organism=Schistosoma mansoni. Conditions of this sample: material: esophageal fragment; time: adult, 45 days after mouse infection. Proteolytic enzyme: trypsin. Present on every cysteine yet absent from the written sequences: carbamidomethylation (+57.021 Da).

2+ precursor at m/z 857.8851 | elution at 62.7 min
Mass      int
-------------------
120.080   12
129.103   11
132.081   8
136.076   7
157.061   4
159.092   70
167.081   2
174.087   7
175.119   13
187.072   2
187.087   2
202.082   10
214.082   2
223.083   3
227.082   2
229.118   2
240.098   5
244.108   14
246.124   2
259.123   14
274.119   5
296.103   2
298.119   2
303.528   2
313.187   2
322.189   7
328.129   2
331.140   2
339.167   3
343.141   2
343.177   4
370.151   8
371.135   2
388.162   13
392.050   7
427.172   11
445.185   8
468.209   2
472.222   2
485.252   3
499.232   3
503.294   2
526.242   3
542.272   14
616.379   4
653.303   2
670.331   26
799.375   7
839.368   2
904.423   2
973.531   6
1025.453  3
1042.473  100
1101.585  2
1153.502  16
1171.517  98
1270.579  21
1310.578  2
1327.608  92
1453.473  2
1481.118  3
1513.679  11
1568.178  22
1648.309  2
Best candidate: NSWGVEWGEQGYFR
Estimated probability: 99%
Modified residues: none; Calculated monoisotopic mass: 1713.7536 Da; Precursor error: +1.2 ppm; Bond coverage: 11 of 13; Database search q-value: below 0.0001
Annotated peaks: 120.080 is immonium F; 136.076 is immonium Y; 159.092 is immonium W; 174.087 is a2; 175.119 is y1; 187.072 is internal GE; 202.082 is b2; 229.118 is internal VE; 244.108 is internal WG; 246.124 is internal SW-CO; 274.119 is internal SW; 322.189 is y2; 331.140 is internal SWG; 343.177 is internal WGV; 370.151 is b3-H2O; 371.135 is b3-NH3; 388.162 is b3; 427.172 is b4-H2O; 445.185 is b4; 472.222 is internal WGVE; 485.252 is y3; 526.242 is b5-H2O; 542.272 is y4; 653.303 is y5-NH3; 670.331 is y5; 799.375 is y6; 839.368 is y7-NH3; 1025.453 is y8-NH3; 1042.473 is y8; 1153.502 is y9-H2O; 1171.517 is y9; 1270.579 is y10; 1310.578 is y11-NH3; 1327.608 is y11; 1513.679 is y12